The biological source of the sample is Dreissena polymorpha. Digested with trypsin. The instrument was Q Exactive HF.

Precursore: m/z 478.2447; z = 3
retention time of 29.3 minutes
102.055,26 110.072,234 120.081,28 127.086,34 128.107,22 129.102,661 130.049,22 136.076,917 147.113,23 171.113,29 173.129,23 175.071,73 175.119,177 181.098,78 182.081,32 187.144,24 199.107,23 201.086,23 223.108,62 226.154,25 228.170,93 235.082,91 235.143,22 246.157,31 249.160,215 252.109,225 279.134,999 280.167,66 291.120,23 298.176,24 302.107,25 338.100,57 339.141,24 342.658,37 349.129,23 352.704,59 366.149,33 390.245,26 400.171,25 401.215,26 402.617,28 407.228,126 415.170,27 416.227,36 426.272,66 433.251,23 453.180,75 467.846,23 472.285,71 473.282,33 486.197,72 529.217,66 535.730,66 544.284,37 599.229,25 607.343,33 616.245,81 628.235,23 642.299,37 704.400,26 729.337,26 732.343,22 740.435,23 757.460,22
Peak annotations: 182.081 y1 | 279.134 y2 | 407.228 y3 | 607.343 y5 | 704.400 y6 | 352.704 y6^2+ | 642.299 b5 | 729.337 b6 | 249.160 a2 | 171.113 int(PT-CO) | 181.098 int(PT-H2O) | 199.107 int(PT) | 226.154 int(KP) | 228.170 int(VK) | 252.109 int(NH) | 280.167 int(PTV-H2O) | 298.176 int(PTV) | 339.141 int(HNS) | 366.149 int(NHN) | 415.170 int(YNH) | 426.272 int(PTVK) | 529.217 int(YNHN) | 110.072 H immonium | 136.076 Y immonium
What it could be:
1) LYNHNSPTVKPY (98%)
Modifications: none | Elemental formula: C66H97N17O19 | Calculated monoisotopic mass: 1431.7147 Da | Precursor error: -1.7 ppm | Matched intensity: 61% | Backbone bonds with an ion: 6 of 11 | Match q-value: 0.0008 | Neutral mass: 1431.712 Da | Residues whose order the peaks leave open: L1-N5, T8-V9